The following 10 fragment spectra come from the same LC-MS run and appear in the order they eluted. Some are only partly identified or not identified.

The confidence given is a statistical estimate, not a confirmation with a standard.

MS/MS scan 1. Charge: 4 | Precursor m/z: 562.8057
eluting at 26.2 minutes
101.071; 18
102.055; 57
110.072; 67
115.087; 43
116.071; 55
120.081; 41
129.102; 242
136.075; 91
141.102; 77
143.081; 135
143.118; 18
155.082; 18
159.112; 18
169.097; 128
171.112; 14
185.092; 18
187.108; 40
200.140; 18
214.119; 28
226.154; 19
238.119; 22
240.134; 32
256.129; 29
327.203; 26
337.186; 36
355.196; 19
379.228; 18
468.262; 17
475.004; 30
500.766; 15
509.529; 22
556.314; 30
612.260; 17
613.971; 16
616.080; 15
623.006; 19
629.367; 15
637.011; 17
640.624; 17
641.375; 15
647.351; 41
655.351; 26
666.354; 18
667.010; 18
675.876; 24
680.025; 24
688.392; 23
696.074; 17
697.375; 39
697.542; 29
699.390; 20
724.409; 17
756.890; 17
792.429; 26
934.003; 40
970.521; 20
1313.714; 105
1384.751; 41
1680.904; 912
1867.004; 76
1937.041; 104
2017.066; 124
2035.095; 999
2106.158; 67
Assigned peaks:
ion	m/z
y12	1313.714
y13 +A	1384.751
y15²⁺ +AQ	792.429
y16 +P	1680.904
y18 +SV	1867.004
y18²⁺	934.003
y18³⁺	623.006
y20 +PA	2035.095
y20⁴⁺	509.529
b2 +AA	143.081
b3 +A	214.119
y20-H2O	2017.066
b8-H2O	647.351
a2	115.087
int(AP-CO)	141.102
int(SV-CO)	159.112
int(AP)	169.097
int(SV)	187.108
int(KA)	200.140
int(PK)	226.154
int(PAS-H2O)	238.119
int(AAP)	240.134
int(PAS)	256.129
int(PTK)	327.203
int(PASV)	355.196
immonium Q	101.071
immonium E	102.055
Rank 1: AAAPASVPAQAPKRTQAPTKASE (confidence 90%)
Modifications: none
Precursor mass error: -1.5 ppm
Explained intensity: 71%
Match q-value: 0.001
Protein match: Large ribosomal subunit protein eL29 (RPL29, P47914)
Taxon: Homo sapiens

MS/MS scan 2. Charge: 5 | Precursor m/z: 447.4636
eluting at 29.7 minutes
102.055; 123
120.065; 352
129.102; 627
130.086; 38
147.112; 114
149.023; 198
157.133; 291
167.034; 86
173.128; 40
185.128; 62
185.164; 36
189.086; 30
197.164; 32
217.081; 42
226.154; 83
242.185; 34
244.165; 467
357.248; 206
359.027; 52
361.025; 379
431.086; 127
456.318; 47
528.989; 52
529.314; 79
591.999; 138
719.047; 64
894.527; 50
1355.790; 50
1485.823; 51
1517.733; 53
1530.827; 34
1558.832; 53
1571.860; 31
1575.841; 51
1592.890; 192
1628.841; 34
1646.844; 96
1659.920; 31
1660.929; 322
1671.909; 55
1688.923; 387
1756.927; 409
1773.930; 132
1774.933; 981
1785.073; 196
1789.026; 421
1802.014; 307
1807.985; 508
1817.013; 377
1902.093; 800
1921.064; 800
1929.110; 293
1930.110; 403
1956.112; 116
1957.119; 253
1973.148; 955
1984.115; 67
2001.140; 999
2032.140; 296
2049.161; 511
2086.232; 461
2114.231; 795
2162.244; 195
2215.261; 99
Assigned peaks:
ion	m/z
y1 +T	120.065
y10²⁺	529.314
y14	1592.890
y16 +SQ	1807.985
y17 +I	1921.064
y18 +K	2049.161
y19 +L	2162.244
b2 +AL	185.128
b18	2001.140
b19 +I	2114.231
y1-H2O	102.055
y18-NH3	2032.140
b18-NH3	1984.115
a2	157.133
a18	1973.148
a19	2086.232
Rank 1: ALKISQIHERTGRRGPTVIT (confidence 90%)
Modifications: none
Precursor mass error: +0.1 ppm
Explained intensity: 43%
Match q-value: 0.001
Protein match: Phosphoglucomutase-like protein 5 (PGM5, Q15124)
Taxon: Homo sapiens
Likely also present: KKIETRDGKLVSESSDVLPK (5+, m/z 446.65): y1 147.112, y2 244.165, y3 357.248, y4 456.318, b12 1355.790, b16 1773.930

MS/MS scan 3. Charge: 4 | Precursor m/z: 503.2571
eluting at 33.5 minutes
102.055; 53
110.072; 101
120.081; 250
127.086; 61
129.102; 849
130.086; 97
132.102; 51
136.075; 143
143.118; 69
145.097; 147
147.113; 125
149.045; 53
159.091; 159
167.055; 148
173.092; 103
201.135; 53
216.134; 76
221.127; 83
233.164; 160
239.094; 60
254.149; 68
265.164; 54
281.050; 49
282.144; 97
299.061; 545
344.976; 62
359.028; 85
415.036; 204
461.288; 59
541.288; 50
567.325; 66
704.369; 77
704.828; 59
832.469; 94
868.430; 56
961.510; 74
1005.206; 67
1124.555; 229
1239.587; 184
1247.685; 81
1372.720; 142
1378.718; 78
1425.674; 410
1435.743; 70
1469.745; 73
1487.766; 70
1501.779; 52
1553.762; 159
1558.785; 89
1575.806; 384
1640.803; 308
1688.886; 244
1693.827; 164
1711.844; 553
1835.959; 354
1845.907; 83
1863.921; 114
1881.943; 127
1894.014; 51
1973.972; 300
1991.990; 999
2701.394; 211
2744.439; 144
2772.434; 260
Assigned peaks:
ion	m/z
y1 +K	147.113
y3 +WK	461.288
y5 +NE	704.369
y6 +K	832.469
y7 +E	961.510
y8 +Y	1124.555
y9 +D	1239.587
y10 +W	1425.674
y11 +K	1553.762
y12 +S	1640.803
y13 +A	1711.844
y15 +GL	1881.943
b15	1863.921
y1-H2O	129.102
y1-NH3	130.086
y10-NH3²⁺	704.828
y13-H2O	1693.827
b3-NH3	282.144
b6-H2O	567.325
b8-H2O	868.430
b15-H2O	1845.907
immonium E	102.055
immonium Y	136.075
immonium W	159.091
Rank 1: QGLASKWDYEKNEWKK (confidence 99%)
Modifications: none
Precursor mass error: -0.7 ppm
Explained intensity: 41%
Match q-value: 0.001
Protein match: Cytochrome c oxidase subunit 4 isoform 1, mitochondrial (COX4I1, P13073)
Taxon: Homo sapiens

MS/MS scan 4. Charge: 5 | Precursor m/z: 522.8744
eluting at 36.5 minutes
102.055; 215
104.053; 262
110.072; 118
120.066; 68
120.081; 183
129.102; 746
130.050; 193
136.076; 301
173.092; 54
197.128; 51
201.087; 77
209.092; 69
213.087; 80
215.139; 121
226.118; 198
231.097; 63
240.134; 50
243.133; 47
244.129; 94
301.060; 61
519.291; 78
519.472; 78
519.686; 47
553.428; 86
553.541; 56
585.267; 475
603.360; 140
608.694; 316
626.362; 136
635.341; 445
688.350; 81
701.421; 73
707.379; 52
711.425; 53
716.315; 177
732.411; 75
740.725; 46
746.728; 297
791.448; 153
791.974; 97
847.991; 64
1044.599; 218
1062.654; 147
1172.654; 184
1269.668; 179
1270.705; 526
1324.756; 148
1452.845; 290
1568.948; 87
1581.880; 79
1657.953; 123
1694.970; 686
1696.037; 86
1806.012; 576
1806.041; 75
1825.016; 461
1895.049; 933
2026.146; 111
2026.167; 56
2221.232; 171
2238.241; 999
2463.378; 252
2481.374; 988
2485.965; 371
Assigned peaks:
ion	m/z
y1 +T	120.066
y9	1062.654
y11 +FD	1324.756
y12 +K	1452.845
y13 +E	1581.880
y13²⁺	791.448
y14 +I	1694.970
y14²⁺	847.991
y16 +AE	1895.049
y19³⁺ +PDM	746.728
b1 +(ac)-S	130.050
y2-H2O	231.097
y6-H2O	701.421
y15-H2O	1806.012
a1	102.055
p-NH3⁵⁺	519.472
int(KFDK)	519.291
immonium M	104.053
immonium F	120.081
Rank 1: (ac)-SDKPDMAEIEKFDKSKLKKTET (confidence 90%)
Modifications: acetylation on the N-terminus
Precursor mass error: +3.7 ppm
Explained intensity: 33%
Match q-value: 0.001
Protein match: Thymosin beta-4 (TMSB4X, P62328)
Taxon: Homo sapiens

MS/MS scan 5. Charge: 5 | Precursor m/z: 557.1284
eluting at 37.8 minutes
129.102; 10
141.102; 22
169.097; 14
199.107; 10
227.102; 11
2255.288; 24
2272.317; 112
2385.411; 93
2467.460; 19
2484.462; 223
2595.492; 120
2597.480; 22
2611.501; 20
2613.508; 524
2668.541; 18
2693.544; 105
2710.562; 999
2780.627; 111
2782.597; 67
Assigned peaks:
ion	m/z
y19	2272.317
y20 +L	2385.411
y21 +V	2484.462
y22 +E	2613.508
y23 +P	2710.562
b2 +AP	169.097
y19-NH3	2255.288
y21-NH3	2467.460
y22-H2O	2595.492
y23-NH3	2693.544
a2	141.102
int(PE-CO)	199.107
int(PE)	227.102
Rank 1: APEVLPKPRMRGLLARRLRNHMAV (confidence 60%)

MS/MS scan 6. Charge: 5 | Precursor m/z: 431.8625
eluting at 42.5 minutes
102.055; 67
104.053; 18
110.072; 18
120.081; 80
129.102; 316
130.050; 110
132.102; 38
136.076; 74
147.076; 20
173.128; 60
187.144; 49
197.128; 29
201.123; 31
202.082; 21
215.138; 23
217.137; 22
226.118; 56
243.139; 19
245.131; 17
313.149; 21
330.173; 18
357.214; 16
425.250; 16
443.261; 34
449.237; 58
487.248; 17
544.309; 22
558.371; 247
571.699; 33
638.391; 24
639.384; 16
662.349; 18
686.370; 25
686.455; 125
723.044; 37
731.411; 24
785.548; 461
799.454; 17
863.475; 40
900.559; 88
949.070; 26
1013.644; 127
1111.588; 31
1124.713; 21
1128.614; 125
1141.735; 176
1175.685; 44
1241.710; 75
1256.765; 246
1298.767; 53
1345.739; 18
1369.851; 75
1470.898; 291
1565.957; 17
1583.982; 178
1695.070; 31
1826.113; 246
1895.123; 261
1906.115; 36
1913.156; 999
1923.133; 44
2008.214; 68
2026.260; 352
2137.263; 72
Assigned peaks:
ion	m/z
y5	558.371
y6 +K	686.455
y7 +V	785.548
y8 +D	900.559
y9 +L	1013.644
y10 +K	1141.735
y11 +D	1256.765
y12 +L	1369.851
y13 +T	1470.898
y14 +L	1583.982
y16 +NK	1826.113
y17 +S	1913.156
y17³⁺	638.391
y18 +L	2026.260
b1 +(ac)-S	130.050
b14²⁺	799.454
y10-NH3	1124.713
y14-H2O	1565.957
y15-NH3	1695.070
y17-H2O	1895.123
y18-H2O	2008.214
a1	102.055
a2	215.138
int(LS-CO)	173.128
int(LS)	201.123
int(SN)	202.082
int(LDK)	357.214
int(LSNK)	443.261
Rank 1: (ac)-SLSNKLTLDKLDVKGKRVV (confidence 99%)
Modifications: acetylation on the N-terminus
Precursor mass error: +1.2 ppm
Explained intensity: 73%
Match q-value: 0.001
Protein match: Phosphoglycerate kinase 1 (PGK1, P00558)
Taxon: Homo sapiens

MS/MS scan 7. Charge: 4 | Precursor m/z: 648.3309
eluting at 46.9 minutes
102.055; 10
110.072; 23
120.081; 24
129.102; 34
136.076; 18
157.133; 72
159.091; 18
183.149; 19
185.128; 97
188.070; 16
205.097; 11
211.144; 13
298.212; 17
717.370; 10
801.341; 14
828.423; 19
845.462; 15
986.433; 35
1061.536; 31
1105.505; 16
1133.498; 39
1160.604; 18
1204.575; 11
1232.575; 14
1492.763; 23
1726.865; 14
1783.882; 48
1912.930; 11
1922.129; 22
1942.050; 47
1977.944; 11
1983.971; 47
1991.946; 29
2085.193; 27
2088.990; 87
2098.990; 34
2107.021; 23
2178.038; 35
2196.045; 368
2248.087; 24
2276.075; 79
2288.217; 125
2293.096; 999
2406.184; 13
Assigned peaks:
ion	m/z
y1 +W	205.097
y5	717.370
y6 +K	845.462
y8 +SE	1061.536
y9 +V	1160.604
y12 +GQF	1492.763
y14 +PH	1726.865
y15 +G	1783.882
y16 +E	1912.930
y17 +A	1983.971
y18 +D	2098.990
y19 +P	2196.045
y20 +P	2293.096
y21 +L	2406.184
b2 +AL	185.128
b3 +L	298.212
y19-H2O	2178.038
y20-NH3	2276.075
a2	157.133
int(LP-CO)	183.149
int(LP)	211.144
immonium E	102.055
immonium H	110.072
immonium F	120.081
immonium W	159.091
Rank 1: ALLPPDAEGPHGQFVSEKRVEQW (confidence 99%)
Modifications: none
Precursor mass error: -1.2 ppm
Explained intensity: 77%
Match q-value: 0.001
Protein match: Carbonyl reductase [NADPH] 1 (CBR1, P16152)
Taxon: Homo sapiens

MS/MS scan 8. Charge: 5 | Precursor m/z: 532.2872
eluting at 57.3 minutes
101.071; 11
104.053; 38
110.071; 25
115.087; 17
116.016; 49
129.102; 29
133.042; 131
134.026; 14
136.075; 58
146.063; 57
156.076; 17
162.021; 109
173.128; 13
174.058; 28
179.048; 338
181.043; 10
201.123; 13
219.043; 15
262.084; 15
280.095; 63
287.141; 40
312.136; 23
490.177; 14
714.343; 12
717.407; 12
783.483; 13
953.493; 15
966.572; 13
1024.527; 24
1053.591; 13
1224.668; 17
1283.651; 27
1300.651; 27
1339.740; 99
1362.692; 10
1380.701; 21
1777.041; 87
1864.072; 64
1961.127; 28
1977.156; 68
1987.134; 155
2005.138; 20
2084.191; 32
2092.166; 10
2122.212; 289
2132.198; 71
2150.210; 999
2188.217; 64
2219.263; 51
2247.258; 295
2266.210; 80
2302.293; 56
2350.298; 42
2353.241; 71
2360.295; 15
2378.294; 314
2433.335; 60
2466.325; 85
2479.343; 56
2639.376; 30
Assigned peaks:
ion	m/z
y1 +C(cam)	179.048
y2 +T	280.095
b1 +(ac)-M	174.058
b2 +L	287.141
b6	714.343
b11	1339.740
b17	1987.134
b18 +Y	2150.210
b18³⁺	717.407
b19 +P	2247.258
b20 +M	2378.294
b21 +T	2479.343
y2-H2O	262.084
y4-H2O	490.177
y11-H2O	1300.651
y19-H2O	2266.210
y20-H2O	2353.241
y21-H2O	2466.325
b18-H2O	2132.198
b20-H2O	2360.295
a1	146.063
a18	2122.212
a19	2219.263
a20	2350.298
int(LS-CO)	173.128
int(LS)	201.123
immonium M	104.053
immonium H	110.071
immonium C(cam)	133.042
immonium Y	136.075
Rank 1: (ac)-MLSPKDILRKDLKLVHGYPMTC(cam) (confidence 90%)
Modifications: acetylation on the N-terminus and carbamidomethylation on C22
Precursor mass error: +3.5 ppm
Explained intensity: 78%
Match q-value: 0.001
Protein match: Sulfotransferase 1B1 (SULT1B1, O43704)
Taxon: Homo sapiens

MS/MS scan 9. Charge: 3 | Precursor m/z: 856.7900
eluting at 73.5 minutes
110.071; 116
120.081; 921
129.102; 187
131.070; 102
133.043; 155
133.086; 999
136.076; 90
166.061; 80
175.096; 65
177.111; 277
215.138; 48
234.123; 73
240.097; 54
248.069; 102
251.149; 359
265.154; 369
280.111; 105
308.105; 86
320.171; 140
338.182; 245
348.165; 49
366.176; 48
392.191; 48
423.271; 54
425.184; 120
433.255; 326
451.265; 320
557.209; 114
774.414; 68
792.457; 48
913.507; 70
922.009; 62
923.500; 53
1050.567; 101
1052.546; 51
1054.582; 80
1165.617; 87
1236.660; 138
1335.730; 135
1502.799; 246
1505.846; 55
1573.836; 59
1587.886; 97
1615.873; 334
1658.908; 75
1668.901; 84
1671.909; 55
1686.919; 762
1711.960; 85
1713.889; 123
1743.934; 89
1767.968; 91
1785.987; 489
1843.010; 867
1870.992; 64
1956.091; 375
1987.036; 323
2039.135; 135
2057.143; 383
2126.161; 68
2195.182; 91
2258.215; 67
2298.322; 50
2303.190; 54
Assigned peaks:
ion	m/z
y2 +FV	265.154
y3 +C(cam)	425.184
b2 +IH	251.149
b3 +S	338.182
b4 +L	451.265
b7 +PPE	774.414
b14	1502.799
b15 +L	1615.873
b16 +A	1686.919
b17 +V	1785.987
b18 +G	1843.010
b18²⁺	922.009
b19 +L	1956.091
b20 +T	2057.143
b3-H2O	320.171
b4-H2O	433.255
b16-H2O	1668.901
b17-H2O	1767.968
b20-H2O	2039.135
b21-H2O	2126.161
a4	423.271
a15	1587.886
int(LT)	215.138
int(SC(cam))	248.069
int(C(cam)F-CO)	280.111
int(C(cam)F)	308.105
immonium H	110.071
immonium F	120.081
immonium C(cam)	133.043
Rank 1: IHSLPPEGKLGIMELAVGLTSC(cam)FV (confidence 99%)
Modifications: carbamidomethylation on C22
Precursor mass error: -0.4 ppm
Explained intensity: 65%
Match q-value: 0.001
Protein match: Cytochrome c oxidase subunit 8A, mitochondrial (COX8A, P10176)
Taxon: Homo sapiens

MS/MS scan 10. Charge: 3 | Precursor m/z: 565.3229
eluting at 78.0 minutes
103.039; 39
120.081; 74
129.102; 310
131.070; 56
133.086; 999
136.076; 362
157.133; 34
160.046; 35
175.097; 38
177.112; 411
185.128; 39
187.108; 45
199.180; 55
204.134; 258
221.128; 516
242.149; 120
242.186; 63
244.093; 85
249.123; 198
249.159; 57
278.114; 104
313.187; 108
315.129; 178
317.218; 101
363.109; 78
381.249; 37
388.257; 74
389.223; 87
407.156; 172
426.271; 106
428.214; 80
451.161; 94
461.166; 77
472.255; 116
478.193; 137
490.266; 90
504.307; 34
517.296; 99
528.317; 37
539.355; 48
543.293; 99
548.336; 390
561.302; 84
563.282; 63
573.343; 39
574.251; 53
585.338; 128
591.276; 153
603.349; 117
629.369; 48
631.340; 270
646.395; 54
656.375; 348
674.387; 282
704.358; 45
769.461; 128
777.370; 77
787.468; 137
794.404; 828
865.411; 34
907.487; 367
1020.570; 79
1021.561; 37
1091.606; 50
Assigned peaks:
ion	m/z
y2 +KG	204.134
y3 +L	317.218
y4 +A	388.257
y5 +E	517.296
y6 +N	631.340
y7 +Y	794.404
y8 +I	907.487
y9 +L	1020.570
y10 +A	1091.606
b2 +TF	249.123
b5 +LGA	490.266
b6 +L	603.349
b7 +A	674.387
b8 +L	787.468
y2-NH3	187.108
y7-NH3	777.370
y12-H2O²⁺	629.369
b5-H2O	472.255
b6-H2O	585.338
b7-H2O	656.375
b8-H2O	769.461
a2	221.128
a7	646.395
int(AL-CO)	157.133
int(AL)	185.128
int(LGA)	242.149
int(LK)	242.186
int(NE)	244.093
int(YN)	278.114
int(GALA)	313.187
int(NEA)	315.129
int(YNE)	407.156
int(NEAL)	428.214
int(YNEA)	478.193
immonium F	120.081
immonium Y	136.076
Rank 1: TFLGALALIYNEALKG (confidence 99%)
Modifications: none
Precursor mass error: +1.1 ppm
Explained intensity: 62%
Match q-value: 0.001
Protein match: Protein S100-A6 (S100A6, P06703)
Taxon: Homo sapiens

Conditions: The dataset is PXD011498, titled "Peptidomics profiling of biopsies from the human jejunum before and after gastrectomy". The sample was prepared from Homo sapiens. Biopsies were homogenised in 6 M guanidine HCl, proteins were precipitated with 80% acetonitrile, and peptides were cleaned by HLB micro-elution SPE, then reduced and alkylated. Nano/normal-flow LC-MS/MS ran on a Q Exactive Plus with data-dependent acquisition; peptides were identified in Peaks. Recorded for this sample: material: jejunum biopsy tissue; extract: peptides, guanidine HCl homogenate, acetonitrile precipitation, HLB solid phase extraction, reduced and alkylated. Enzyme: none (no digestion step).